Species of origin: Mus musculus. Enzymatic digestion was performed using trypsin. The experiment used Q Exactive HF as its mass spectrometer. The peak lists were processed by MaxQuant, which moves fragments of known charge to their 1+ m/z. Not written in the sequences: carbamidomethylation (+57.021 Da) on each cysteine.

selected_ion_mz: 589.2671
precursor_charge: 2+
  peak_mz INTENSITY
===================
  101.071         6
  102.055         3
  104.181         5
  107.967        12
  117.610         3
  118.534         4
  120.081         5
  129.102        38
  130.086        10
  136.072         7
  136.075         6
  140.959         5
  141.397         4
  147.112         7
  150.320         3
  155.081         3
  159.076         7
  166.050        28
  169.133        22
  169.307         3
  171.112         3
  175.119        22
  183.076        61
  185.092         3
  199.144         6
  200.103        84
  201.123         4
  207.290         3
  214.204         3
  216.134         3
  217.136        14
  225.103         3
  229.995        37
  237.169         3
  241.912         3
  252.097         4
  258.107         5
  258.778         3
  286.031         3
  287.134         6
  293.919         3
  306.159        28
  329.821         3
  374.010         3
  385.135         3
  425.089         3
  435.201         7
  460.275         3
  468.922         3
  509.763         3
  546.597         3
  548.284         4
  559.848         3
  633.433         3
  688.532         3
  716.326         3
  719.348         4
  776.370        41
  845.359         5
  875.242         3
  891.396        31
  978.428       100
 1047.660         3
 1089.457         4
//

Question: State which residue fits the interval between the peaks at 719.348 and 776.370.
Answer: Gap 57.022: glycine (G), residue mass 57.021.

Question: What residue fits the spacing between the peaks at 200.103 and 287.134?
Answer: The gap comes to 87.031. The residue that fits is serine (S), residue mass 87.032.

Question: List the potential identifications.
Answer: AQSDGGNLEMR [99%]

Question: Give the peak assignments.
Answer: 101.071 is Imm-Q, 102.055 is Imm-E, 175.119 is y1, 183.076 is b2-NH3, 200.103 is b2, 287.134 is b3, 306.159 is y2, 385.135 is b4-NH3, 435.201 is y3, 548.284 is y4, 719.348 is y6, 776.370 is y7, 891.396 is y8, 978.428 is y9, 1089.457 is y10-NH3

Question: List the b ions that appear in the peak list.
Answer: b2 and b3.

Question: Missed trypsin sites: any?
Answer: None were missed.